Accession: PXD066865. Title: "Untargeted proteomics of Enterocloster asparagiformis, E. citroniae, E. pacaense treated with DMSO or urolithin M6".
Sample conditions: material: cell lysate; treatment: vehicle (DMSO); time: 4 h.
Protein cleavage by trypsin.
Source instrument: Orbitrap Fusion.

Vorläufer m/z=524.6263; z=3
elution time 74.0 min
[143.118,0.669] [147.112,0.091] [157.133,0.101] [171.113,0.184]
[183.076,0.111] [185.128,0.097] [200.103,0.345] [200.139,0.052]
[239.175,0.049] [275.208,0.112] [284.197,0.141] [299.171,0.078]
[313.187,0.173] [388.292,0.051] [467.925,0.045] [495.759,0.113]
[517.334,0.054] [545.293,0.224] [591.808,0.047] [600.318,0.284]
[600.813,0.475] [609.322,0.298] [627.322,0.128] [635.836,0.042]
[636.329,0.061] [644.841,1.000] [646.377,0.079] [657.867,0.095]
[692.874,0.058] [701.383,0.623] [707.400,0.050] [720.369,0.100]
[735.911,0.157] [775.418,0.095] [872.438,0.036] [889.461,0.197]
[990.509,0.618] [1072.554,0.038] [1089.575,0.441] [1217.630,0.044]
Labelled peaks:
| m/z | ion |
|---|---|
| 644.841 | y11(2+) |
| 143.118 | a2 |
| 701.383 | y12(2+) |
| 990.509 | y8 |
| 600.813 | y10-17(2+) |
| 1089.575 | y9 |
| 200.103 | int. AQ |
| 609.322 | y10(2+) |
| 600.318 | y10-18(2+) |
| 545.293 | y9(2+) |
| 889.461 | y7 |
| 171.113 | b2 |
| 313.187 | int. IAQ |
| 284.197 | b3 |
| 495.759 | y8(2+) |
| 275.208 | y2 |
| 157.133 | int. IA-28 |
| 185.128 | int. IA |
| 775.418 | y6 |
| 147.112 | y1 |
| 646.377 | y5 |
| 299.171 | int. AQV |
| 636.329 | y11-17(2+) |
| 692.874 | y12-17(2+) |
| 517.334 | y4 |
| 388.292 | y3 |
| 467.925 | y12(3+) |
| 1217.630 | y10 |
| 635.836 | y11-18(2+) |
| 1072.554 | y9-17 |
| 872.438 | y7-17 |
Matches:
1. GLIAQVTNEEEIKK - 0.99
Share of listed intensity explained: 90% | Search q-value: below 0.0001 | Precursor neutral mass: 1570.857 Da